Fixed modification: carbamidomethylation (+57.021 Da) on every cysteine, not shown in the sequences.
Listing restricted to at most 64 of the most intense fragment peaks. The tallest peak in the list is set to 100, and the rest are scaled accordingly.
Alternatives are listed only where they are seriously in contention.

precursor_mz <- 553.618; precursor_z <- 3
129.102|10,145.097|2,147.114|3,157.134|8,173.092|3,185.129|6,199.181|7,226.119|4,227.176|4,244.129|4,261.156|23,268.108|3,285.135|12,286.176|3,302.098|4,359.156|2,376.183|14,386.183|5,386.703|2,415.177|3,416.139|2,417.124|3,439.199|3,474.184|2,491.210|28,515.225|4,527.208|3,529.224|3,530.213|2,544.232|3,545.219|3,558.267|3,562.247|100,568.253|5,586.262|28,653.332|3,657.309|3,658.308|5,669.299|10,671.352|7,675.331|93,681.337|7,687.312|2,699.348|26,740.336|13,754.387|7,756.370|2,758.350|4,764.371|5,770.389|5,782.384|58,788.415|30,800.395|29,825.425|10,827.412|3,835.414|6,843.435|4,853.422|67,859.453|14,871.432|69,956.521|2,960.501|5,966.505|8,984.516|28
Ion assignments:
| m/z | ion |
|---|---|
| 147.11 | y1 |
| 261.16 | y2 |
| 376.18 | y3 |
| 491.21 | y4 |
| 562.25 | y5 |
| 675.33 | y6 |
| 788.42 | y7 |
| 859.45 | y8 |
| 960.50 | y9 |
| 285.14 | b2 |
| 386.18 | b3 |
| 515.23 | b4 |
| 586.26 | b5 |
| 699.35 | b6 |
| 800.40 | b7 |
| 871.43 | b8 |
| 984.52 | b9 |
| 129.10 | y1-H2O |
| 244.13 | y2-NH3 |
| 359.16 | y3-NH3 |
| 474.18 | y4-NH3 |
| 544.23 | y5-H2O |
| 545.22 | y5-NH3 |
| 658.31 | y6-NH3 |
| 568.25 | b5-H2O |
| 681.34 | b6-H2O |
| 782.38 | b7-H2O |
| 853.42 | b8-H2O |
| 966.51 | b9-H2O |
| 558.27 | a5 |
| 671.35 | a6 |
| 843.44 | a8 |
| 956.52 | a9 |
| 145.10 | int(TA-CO) |
| 157.13 | int(AL-CO) |
| 173.09 | int(TA) |
| 185.13 | int(AL) |
| 199.18 | int(LL-CO) |
| 227.18 | int(LL) |
| 286.18 | int(ALT) |
| 302.10 | int(ADD) |
| 416.14 | int(ADDN) |
Call: FHTEALTALLADDNK (99%)
Molecular formula: C73H115N19O25 | Bonds covered: 13 of 14 | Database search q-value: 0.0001 | Neutral mass: 1657.832 Da | Order taken from the database: F1-H2

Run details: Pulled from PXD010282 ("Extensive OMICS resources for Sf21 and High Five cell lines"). The study's record names Spodoptera frugiperda and Trichoplusia ni. Sample details: strain: High Five; material: cells; extract: tryptic peptides, high pH reversed-phase prefractionated; method: MaxQuant Andromeda peak list, HCD FTMS. The protease here was trypsin. The software merged each recognised isotope cluster into one peak at charge 1.